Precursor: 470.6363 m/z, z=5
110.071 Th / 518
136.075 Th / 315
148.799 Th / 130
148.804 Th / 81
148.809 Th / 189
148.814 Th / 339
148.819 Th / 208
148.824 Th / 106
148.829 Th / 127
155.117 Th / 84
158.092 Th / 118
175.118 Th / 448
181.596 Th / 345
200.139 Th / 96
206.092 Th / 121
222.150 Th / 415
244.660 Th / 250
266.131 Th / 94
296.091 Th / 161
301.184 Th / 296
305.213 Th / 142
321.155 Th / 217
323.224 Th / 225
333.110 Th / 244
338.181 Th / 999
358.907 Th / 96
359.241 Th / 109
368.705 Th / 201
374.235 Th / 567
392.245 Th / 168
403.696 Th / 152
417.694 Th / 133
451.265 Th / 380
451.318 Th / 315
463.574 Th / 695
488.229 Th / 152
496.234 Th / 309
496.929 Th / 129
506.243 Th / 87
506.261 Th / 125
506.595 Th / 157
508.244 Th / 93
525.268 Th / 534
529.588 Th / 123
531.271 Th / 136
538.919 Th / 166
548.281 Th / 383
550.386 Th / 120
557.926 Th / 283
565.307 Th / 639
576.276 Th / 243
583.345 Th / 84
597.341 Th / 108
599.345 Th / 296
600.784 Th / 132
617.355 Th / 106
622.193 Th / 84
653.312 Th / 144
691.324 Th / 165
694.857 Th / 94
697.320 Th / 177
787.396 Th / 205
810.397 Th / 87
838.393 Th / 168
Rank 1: [+304.2071]-S[+79.9663]PQHFHRPDQGINIYR
Estimated confidence: 0.99
Modified residues: a TMTpro tag on the N-terminus and phosphorylation on S1
Molecular formula: C95[13C]7H155N30[15N]2O30P
Monoisotopic mass: 2348.1500 Da
Share of listed intensity explained: 42%
Bonds covered: 9 of 15
Species: Mus musculus
Peak assignments:
110.071 Th / 518 "imm. H"
136.075 Th / 315 "imm. Y"
148.799 Th / 130 "unassigned"
148.804 Th / 81 "unassigned"
148.809 Th / 189 "unassigned"
148.814 Th / 339 "unassigned"
148.819 Th / 208 "unassigned"
148.824 Th / 106 "unassigned"
148.829 Th / 127 "unassigned"
155.117 Th / 84 "unassigned"
158.092 Th / 118 "y1-NH3"
175.118 Th / 448 "y1"
181.596 Th / 345 "unassigned"
200.139 Th / 96 "unassigned"
206.092 Th / 121 "unassigned"
222.150 Th / 415 "unassigned"
244.660 Th / 250 "unassigned"
266.131 Th / 94 "unassigned"
296.091 Th / 161 "unassigned"
301.184 Th / 296 "unassigned"
305.213 Th / 142 "tag ion"
321.155 Th / 217 "y2-NH3"
323.224 Th / 225 "unassigned"
333.110 Th / 244 "unassigned"
338.181 Th / 999 "y2"
358.907 Th / 96 "unassigned"
359.241 Th / 109 "unassigned"
368.705 Th / 201 "b4-H3PO4^2"
374.235 Th / 567 "unassigned"
392.245 Th / 168 "unassigned"
403.696 Th / 152 "unassigned"
417.694 Th / 133 "b4^2"
451.265 Th / 380 "y3"
451.318 Th / 315 "unassigned"
463.574 Th / 695 "unassigned"
488.229 Th / 152 "unassigned"
496.234 Th / 309 "b9^3"
496.929 Th / 129 "unassigned"
506.243 Th / 87 "internal HRPD"
506.261 Th / 125 "unassigned"
506.595 Th / 157 "unassigned"
508.244 Th / 93 "unassigned"
525.268 Th / 534 "unassigned"
529.588 Th / 123 "unassigned"
531.271 Th / 136 "unassigned"
538.919 Th / 166 "b10^3"
548.281 Th / 383 "y4-NH3"
550.386 Th / 120 "unassigned"
557.926 Th / 283 "b11^3"
565.307 Th / 639 "y4"
576.276 Th / 243 "unassigned"
583.345 Th / 84 "unassigned"
597.341 Th / 108 "unassigned"
599.345 Th / 296 "b3-H3PO4"
600.784 Th / 132 "unassigned"
617.355 Th / 106 "unassigned"
622.193 Th / 84 "unassigned"
653.312 Th / 144 "unassigned"
691.324 Th / 165 "unassigned"
694.857 Th / 94 "b9-H3PO4^2"
697.320 Th / 177 "b3"
787.396 Th / 205 "b11-H3PO4^2"
810.397 Th / 87 "unassigned"
838.393 Th / 168 "unassigned"

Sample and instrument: The sample comes from Mus musculus. Sample details: strain: Collaborative Cross strains (mixed in multiplex); material: heart; treatment: fasted 6 hours; extract: Fe-NTA phosphopeptide enrichment; multiplexed samples: male and female mice of 58 Collaborative Cross strains plus pooled reference. Digestion protease: trypsin. Precursors were fragmented using HCD.